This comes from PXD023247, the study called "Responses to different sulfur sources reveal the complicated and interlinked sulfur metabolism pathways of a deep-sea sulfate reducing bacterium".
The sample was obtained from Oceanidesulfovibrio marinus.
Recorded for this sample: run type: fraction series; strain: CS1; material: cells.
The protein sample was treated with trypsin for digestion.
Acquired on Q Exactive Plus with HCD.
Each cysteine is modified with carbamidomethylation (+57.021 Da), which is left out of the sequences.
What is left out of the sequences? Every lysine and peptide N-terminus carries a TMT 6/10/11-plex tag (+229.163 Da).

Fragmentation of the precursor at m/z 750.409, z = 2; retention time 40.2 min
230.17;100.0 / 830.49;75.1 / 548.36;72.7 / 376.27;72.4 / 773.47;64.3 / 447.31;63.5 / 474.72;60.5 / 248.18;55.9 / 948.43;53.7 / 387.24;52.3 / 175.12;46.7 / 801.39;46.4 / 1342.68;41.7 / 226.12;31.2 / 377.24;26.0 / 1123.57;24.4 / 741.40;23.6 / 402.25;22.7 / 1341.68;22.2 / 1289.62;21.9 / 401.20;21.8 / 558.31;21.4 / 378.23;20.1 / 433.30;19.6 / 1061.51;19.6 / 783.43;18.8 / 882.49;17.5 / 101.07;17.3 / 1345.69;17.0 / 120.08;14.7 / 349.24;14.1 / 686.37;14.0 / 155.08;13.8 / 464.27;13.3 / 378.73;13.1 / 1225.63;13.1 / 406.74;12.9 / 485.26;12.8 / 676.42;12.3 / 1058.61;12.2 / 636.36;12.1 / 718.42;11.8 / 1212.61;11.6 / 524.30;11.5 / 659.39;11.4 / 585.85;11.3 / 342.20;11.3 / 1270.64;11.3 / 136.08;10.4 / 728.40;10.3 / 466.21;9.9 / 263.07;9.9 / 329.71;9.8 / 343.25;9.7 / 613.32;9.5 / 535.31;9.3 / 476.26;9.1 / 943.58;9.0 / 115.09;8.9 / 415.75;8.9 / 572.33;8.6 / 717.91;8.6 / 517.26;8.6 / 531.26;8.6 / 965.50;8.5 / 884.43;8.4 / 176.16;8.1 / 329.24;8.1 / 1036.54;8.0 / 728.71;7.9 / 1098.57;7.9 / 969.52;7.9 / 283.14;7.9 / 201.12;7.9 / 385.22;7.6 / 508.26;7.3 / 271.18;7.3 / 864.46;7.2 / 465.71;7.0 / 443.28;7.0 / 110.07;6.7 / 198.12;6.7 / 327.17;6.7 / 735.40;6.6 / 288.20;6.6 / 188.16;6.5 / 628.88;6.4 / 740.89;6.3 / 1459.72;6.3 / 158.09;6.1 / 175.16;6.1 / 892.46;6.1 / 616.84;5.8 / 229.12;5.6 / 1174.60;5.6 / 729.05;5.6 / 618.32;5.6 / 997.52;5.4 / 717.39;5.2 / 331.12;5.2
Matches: {"FSATFVSENIR": 0.99}
Mods: only the fixed ones | Elemental formula: C65[13C]4H107N16[15N]O20 | Intensity explained: 24% | Backbone bonds with an ion: 10 of 10 | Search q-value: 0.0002 | Neutral mass: 1498.803 Da | Residues whose order the peaks leave open: none
Explained peaks: y1 at 175.12, y2 at 288.20, y3 at 402.25, y5 at 618.32, y6 at 717.39, y7 at 864.46, y8 at 965.50, y9 at 1036.54, y10 at 1123.57, b1 at 377.24, b2 at 464.27, b3 at 535.31, b4 at 636.36, b5 at 783.43, b6 at 882.49, b7 at 969.52, b8 at 1098.57, b9 at 1212.61, y1-NH3 at 158.09, y2-NH3 at 271.18, y3-NH3 at 385.22, a1 at 349.24, p-H2O²⁺ at 741.40, imm F at 120.08, cleaved tag at 230.17